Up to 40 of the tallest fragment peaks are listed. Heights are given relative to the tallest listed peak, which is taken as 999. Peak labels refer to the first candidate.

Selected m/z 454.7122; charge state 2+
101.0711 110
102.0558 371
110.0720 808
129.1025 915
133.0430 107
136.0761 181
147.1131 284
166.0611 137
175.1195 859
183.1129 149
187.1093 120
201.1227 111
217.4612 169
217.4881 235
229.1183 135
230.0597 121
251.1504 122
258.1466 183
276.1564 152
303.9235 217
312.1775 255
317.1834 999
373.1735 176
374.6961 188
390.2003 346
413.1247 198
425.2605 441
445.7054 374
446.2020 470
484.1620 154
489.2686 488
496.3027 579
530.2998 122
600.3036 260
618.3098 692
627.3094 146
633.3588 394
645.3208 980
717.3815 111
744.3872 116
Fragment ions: y1 at 175.12 | y2 at 312.18 | y3 at 425.26 | y4 at 496.30 | y5 at 633.36 | y5^2 at 317.18 | y6^2 at 374.70 | b3 at 413.12 | b4 at 484.16 | a1 at 133.04 | precursor-18^2 at 445.71 | precursor-17^2 at 446.20 | internal-LH at 251.15 | immonium H at 110.07
Shortlist:
1. C(+57.02)DHALHR (99%)
Error: +1.7 ppm
Intensity explained: 46%
Backbone bonds with an ion: 6 of 6
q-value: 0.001
Species: Mus musculus

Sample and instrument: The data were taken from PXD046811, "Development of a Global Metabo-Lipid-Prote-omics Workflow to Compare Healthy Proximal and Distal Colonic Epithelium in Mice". The biological material was derived from Mus musculus. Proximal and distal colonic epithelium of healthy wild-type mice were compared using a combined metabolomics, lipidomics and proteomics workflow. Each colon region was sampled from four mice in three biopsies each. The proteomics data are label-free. Sample details: genotype: wild type; health: healthy. Proteins were digested with trypsin. MS/MS on Q Exactive HF-X, fragmentation by HCD.